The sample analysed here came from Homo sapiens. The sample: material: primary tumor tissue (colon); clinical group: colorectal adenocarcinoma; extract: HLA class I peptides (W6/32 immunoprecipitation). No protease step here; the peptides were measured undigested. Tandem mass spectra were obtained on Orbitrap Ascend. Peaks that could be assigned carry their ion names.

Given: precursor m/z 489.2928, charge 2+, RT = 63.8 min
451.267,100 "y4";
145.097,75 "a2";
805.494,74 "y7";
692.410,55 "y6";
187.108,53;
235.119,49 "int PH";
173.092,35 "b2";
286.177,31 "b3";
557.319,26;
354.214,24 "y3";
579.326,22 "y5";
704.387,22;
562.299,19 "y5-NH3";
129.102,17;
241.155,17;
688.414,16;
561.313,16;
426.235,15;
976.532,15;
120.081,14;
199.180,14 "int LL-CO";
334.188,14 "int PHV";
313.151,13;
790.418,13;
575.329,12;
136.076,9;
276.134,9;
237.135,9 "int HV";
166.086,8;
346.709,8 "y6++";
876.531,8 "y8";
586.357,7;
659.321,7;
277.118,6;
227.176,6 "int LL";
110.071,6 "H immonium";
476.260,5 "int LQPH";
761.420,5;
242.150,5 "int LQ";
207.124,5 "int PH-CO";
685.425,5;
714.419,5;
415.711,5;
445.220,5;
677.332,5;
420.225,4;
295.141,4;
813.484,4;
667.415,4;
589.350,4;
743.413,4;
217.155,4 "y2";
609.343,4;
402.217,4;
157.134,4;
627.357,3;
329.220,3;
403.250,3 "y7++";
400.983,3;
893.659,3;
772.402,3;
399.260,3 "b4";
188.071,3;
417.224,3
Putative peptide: TALLQPHVV
Probability correct: 99%
Also possible: none close
Theoretical neutral mass: 976.5706 Da
Precursor error: +0.5 ppm
Backbone bonds with an ion: 7 of 8
From protein: Ubiquitin-like modifier-activating enzyme 7 (UBA7, P41226)
Location: 269-277
Taxon: Homo sapiens
Measured neutral mass: 976.571 Da
Residues whose order the peaks leave open: none